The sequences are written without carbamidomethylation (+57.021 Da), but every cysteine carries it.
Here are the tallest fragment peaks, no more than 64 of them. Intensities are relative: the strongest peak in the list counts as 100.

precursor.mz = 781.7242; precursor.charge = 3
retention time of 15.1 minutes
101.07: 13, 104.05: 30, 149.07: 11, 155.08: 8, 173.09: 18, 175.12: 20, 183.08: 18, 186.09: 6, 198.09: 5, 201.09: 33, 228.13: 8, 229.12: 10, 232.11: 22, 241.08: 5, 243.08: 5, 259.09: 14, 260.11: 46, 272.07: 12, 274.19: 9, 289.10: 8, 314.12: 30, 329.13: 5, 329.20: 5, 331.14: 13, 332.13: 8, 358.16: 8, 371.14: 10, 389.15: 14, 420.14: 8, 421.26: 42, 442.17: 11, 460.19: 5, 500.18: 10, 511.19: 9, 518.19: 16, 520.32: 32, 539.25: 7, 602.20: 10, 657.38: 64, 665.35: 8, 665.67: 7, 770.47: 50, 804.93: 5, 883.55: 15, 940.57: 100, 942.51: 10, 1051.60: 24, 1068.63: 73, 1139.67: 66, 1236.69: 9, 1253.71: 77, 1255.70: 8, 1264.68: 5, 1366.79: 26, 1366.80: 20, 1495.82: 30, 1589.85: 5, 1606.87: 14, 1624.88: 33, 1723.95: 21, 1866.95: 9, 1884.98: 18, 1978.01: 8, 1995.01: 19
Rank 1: EAMQCVEELNAQGLLHVFVR, 99%
Modifications: only the fixed ones; Chemical formula: C101H163N29O31S2; Calculated mass: 2342.1511 Da; Mass error: -0.1 ppm; Share of listed intensity explained: 87%; Cleavages seen: 18 of 19; Neutral mass: 2342.151 Da
Peak identities:
175.12 y1
274.19 y2
421.26 y3
520.32 y4
657.38 y5
329.20 y5++
770.47 y6
883.55 y7
940.57 y8
1068.63 y9
1139.67 y10
1253.71 y11
1366.79 y12
1495.82 y13
1624.88 y14
1723.95 y15
201.09 b2
332.13 b3
460.19 b4
1051.60 y9-NH3
1236.69 y11-NH3
1606.87 y14-H2O
1866.95 y16-NH3
1995.01 y17-NH3
183.08 b2-H2O
314.12 b3-H2O
442.17 b4-H2O
602.20 b5-H2O
173.09 a2
186.09 int NA
228.13 int LN
229.12 int VE
232.11 int MQ-CO
241.08 int EE-H2O
259.09 int EE
260.11 int MQ
289.10 int QC
331.14 int AMQ
358.16 int VEE
371.14 int CVE-H2O
389.15 int CVE
420.14 int MQC
518.19 int CVEE
101.07 immonium Q
104.05 immonium M

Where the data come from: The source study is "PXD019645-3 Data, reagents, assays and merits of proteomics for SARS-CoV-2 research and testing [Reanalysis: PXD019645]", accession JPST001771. Sample conditions: material: cells. The sample was digested using trypsin. The spectra were recorded on Orbitrap Fusion Lumos.